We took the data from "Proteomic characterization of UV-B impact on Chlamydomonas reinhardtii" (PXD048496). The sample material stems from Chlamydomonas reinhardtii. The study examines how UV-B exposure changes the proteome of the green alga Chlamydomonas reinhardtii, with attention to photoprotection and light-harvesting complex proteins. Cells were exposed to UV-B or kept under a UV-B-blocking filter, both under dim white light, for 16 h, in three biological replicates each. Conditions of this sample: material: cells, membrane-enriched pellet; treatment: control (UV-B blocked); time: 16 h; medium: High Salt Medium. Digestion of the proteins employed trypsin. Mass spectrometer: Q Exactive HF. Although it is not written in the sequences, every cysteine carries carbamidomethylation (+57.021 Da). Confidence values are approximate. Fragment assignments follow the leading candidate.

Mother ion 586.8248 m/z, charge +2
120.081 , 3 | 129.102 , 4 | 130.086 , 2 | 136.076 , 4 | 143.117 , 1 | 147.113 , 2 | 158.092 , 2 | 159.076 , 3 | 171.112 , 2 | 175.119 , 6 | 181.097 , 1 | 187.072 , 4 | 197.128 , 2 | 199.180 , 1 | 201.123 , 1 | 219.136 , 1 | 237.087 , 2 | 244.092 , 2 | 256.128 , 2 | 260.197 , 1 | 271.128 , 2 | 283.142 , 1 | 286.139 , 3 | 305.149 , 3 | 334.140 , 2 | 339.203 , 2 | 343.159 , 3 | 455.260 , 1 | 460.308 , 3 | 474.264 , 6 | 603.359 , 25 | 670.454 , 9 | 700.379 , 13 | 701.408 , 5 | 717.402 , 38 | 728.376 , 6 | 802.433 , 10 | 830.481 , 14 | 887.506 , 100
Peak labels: 120.081: imm F, 143.117: int. AV-CO, 158.092: y1-NH3, 159.076: a2, 171.112: int. AV, 175.119: y1, 187.072: b2, 286.139: b3, 343.159: b4, 603.359: y5, 700.379: y6-NH3, 717.402: y6, 830.481: y7, 887.506: y8
Assignment: DAVGINPFAIR
Reliability: 99%
Next best: none in contention
Calculated mass: 1171.6350 Da
Precursor error: +0.1 ppm
Share of listed intensity explained: 74%
Backbone bonds with an ion: 6 of 10
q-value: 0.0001
Protein: J domain-containing protein (CHLRE_04g213985v5, A0A2K3DT94)
Taxon: Chlamydomonas reinhardtii
Stretches of unproven order: D1-A2, P7-I10